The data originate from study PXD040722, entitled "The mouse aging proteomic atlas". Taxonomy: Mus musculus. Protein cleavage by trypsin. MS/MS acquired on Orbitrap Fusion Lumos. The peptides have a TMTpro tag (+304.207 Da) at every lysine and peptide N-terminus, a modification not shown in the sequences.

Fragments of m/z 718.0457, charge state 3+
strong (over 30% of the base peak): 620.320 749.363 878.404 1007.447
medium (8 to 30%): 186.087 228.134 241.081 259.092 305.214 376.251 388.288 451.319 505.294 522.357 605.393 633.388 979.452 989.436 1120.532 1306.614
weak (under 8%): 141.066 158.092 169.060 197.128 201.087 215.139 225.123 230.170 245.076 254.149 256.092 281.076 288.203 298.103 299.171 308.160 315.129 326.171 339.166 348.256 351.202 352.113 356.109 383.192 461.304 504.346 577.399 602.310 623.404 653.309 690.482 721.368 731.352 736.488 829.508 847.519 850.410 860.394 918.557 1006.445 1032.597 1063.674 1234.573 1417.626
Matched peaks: none
Matches: not identified
Precursor neutral mass: 2151.115 Da